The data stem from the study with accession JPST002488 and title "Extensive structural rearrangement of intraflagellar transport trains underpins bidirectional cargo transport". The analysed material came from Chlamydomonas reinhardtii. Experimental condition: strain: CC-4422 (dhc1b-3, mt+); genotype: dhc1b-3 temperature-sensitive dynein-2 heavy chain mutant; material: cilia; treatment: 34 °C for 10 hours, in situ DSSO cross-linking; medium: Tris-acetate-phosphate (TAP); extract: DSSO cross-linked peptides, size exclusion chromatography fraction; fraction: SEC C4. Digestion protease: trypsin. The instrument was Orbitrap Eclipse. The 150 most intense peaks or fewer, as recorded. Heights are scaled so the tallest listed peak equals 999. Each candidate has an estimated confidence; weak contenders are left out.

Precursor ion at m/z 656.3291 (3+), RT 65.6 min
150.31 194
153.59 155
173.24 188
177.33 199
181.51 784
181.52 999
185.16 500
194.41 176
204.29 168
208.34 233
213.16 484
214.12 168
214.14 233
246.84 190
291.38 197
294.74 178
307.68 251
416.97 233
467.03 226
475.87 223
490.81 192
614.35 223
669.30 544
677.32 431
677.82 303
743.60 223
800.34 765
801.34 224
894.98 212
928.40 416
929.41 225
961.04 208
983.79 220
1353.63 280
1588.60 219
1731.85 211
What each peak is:
y6: 800.34
y5: 669.30
a2: 185.16
b2: 213.16
y11^2+: 677.32
y7: 928.40
y11^2+ isotope: 677.82
y11: 1353.63
y7 isotope: 929.41
y6 isotope: 801.34
b7: 614.35
Plausible peptides:
#1 VLVSGSAPLSQQMESFMR (90%)
Molecular formula: C84H139N23O27S2; Mass error: +0.1 ppm; Share of listed intensity explained: 40%; Backbone bonds with an ion: 5 of 17; Protein match: Long-chain-fatty-acid--CoA ligase (CHLRE_03g182050v5, A8JH58); Location: 382-399; Species: Chlamydomonas reinhardtii; Neutral mass: 1965.965 Da; Residues the ladder does not order: V1-L2, V3-A7, P8-Q11, E14-R18